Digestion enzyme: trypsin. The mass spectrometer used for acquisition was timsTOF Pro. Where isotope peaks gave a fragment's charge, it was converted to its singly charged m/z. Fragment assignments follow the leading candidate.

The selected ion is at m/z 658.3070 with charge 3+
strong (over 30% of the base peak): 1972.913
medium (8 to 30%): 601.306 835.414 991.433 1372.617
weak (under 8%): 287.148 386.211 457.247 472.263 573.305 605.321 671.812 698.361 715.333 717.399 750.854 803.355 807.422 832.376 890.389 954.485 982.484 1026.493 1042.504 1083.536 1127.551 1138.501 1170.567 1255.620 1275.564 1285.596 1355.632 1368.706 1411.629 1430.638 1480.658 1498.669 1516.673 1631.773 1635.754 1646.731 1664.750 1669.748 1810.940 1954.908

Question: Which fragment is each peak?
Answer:
m/z 457.247: y3 +FYK
m/z 803.355: y7
m/z 890.389: y8 +S
m/z 991.433: y9 +T
m/z 1138.501: y10 +F
m/z 1275.564: y11 +H
m/z 1372.617: y12 +P
m/z 1669.748: y15 +PAE
m/z 472.263: b4
m/z 601.306: b5 +E
m/z 698.361: b6 +P
m/z 835.414: b7 +H
m/z 982.484: b8 +F
m/z 1083.536: b9 +T
m/z 1170.567: b10 +S
m/z 1285.596: b11 +D
m/z 671.812: b12 2+ +G
m/z 715.333: b13 2+ +S
m/z 1516.673: b14 +S
m/z 832.376: b15 2+ +F
m/z 287.148: b2-NH3
m/z 1411.629: b13-H2O
m/z 1498.669: b14-H2O
m/z 1646.731: b15-NH3
m/z 807.422: a7
m/z 1972.913: precursor

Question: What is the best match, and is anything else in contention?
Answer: FRPAEPHFTSDGSSFYK
Conf.: 99%
Other possibilities: none